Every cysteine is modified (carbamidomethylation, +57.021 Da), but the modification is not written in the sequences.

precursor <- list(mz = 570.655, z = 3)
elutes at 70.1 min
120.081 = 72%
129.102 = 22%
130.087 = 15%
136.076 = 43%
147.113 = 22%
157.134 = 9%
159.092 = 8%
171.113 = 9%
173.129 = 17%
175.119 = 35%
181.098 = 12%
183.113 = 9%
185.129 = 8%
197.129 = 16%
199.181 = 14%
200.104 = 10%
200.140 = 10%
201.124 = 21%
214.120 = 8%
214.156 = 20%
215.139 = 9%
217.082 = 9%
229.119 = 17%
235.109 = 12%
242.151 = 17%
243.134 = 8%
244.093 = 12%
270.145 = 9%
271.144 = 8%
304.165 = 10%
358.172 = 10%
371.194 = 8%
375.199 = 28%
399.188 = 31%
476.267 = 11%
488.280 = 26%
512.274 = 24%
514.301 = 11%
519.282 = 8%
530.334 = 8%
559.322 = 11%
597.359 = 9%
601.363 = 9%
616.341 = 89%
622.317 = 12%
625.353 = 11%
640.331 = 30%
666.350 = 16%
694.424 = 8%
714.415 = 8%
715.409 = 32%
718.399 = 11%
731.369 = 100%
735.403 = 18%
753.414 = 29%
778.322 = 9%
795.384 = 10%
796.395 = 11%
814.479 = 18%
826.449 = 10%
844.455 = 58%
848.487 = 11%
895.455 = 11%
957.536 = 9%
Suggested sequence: QLPTAELLLDGAIAER (0.99)
Elemental formula: C75H128N20O25; Monoisotopic mass: 1708.9359 Da; Explained intensity: 57%; Bonds covered: 11 of 15; Precursor neutral mass: 1708.943 Da; Order not fixed by the main ion series: Q1-L2, P3-E6
Peak labels: y1+ = 175.12, y2+ = 304.17, y3+ = 375.20, y4+ = 488.28, y5+ = 559.32, y6+ = 616.34, y7+ = 731.37, y8+ = 844.46, y9+ = 957.54, b2+ = 242.15, b6+ = 640.33, b7+ = 753.41, y3-NH3+ = 358.17, y8-H2O+ = 826.45, b6-H2O+ = 622.32, b7-H2O+ = 735.40, b8-H2O+ = 848.49, a2+ = 214.16, int AI-CO = 157.13, int AI = 185.13, int LD-CO = 201.12, int EL-CO = 215.14, int LD = 229.12, int EL = 243.13, int DGA = 244.09, int PTA = 270.15, int PTAE = 399.19, int PTAEL = 512.27, int PTAELL = 625.35

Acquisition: Protease used: trypsin. Fragmentation = HCD.